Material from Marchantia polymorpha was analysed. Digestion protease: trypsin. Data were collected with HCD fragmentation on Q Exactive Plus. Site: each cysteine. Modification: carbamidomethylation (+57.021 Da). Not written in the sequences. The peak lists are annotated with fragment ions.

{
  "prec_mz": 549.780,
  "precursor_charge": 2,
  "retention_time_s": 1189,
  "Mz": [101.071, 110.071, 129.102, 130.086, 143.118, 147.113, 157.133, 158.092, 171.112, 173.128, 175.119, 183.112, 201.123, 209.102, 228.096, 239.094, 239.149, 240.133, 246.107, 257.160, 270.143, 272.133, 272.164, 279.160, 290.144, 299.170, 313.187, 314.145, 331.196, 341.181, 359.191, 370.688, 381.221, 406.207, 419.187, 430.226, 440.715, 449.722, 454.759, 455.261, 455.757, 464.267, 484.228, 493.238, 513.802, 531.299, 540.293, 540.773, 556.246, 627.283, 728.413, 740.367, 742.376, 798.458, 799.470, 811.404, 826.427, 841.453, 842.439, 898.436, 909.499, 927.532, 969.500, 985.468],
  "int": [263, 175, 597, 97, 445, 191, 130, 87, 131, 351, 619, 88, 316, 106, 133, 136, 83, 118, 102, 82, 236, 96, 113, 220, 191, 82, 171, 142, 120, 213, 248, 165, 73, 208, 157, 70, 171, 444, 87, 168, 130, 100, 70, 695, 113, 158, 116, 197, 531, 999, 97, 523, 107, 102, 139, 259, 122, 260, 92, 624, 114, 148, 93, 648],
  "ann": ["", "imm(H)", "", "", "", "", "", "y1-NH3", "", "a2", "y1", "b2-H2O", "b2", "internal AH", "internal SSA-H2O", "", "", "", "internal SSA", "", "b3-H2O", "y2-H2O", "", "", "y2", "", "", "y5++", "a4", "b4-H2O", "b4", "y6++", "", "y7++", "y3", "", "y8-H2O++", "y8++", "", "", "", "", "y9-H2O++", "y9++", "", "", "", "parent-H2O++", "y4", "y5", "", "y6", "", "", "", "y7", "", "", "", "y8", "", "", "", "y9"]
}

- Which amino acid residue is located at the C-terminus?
  Residue: arginine (R).

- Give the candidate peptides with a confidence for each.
  ISSAIAHEDR, 0.99

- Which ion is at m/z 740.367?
  At m/z 740.367 the ion is y6, which denotes the last 6 residues (IAHEDR), charge 1+.

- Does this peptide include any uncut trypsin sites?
  Count: 0.